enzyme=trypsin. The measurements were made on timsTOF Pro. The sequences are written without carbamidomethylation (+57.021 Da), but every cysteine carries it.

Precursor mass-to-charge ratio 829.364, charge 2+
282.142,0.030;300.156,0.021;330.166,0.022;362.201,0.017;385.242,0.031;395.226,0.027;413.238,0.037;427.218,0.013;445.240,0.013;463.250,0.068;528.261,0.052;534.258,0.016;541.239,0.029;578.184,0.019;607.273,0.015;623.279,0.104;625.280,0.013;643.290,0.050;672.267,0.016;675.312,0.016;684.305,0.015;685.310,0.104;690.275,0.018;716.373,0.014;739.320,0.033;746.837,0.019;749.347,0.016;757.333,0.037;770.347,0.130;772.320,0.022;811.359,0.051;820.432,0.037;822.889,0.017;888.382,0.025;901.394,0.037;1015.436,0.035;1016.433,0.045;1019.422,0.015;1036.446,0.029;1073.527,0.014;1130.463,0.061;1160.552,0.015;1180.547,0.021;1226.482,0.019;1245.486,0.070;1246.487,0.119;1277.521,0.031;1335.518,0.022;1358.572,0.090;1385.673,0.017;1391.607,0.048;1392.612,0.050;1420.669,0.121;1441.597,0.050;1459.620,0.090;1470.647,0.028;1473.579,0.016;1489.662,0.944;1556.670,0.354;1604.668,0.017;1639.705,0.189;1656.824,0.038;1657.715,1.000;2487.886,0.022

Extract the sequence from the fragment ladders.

Since the precursor at m/z 829.364 has charge 2+, its neutral mass is 1656.713 Da.

y ladder from the C-terminus, baseline water + proton = 19.018:
y 362.201: +343.183 = a gap, left open
y 463.250: +101.049 = T
y 623.279: +160.029 = C(+57.02)
y 770.347: +147.068 = F
y 901.394: +131.047 = M
y 1015.436: +114.042 = N
y 1130.463: +115.027 = D
y 1245.486: +115.023 = D
y 1358.572: +113.086 = L/I
y 1459.620: +101.048 = T
y 1556.670: +97.050 = P
How far from the last y ion to MH+? 101.05 = T

From a start of one proton (1.007), the b ions read from the N-terminal end:
b 300.156: +299.149 = a gap consistent with L/I + W
b 413.238: +113.082 = L/I
b 528.261: +115.023 = D
b 643.290: +115.029 = D
b 757.333: +114.043 = N
b 888.382: +131.049 = M

Result: TPTLDDNMFCT[343.183], incomplete where a mass is shown. Any L could be I.

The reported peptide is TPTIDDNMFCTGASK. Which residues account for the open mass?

343.183 = GASK (calculated 343.186)
Total: 1656.712 Da calculated, 1656.713 Da from the precursor.

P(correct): 0.99
Ion assignments:
ion	m/z
b3-H2O	282.142
b3	300.156
TID internal	330.166
y4	362.201
a4	385.242
b4-H2O	395.226
b4	413.238
PTID internal	427.218
y5-H2O	445.240
y5	463.250
b5	528.261
y6	623.279
b6-H2O	625.280
b6	643.290
b7-H2O	739.320
b7	757.333
y7	770.347
b8	888.382
y8	901.394
y9	1015.436
y10	1130.463
y11	1245.486
b12-H2O	1335.518
y12	1358.572
y13-H2O	1441.597
y13	1459.620
y14	1556.670
prec	1657.715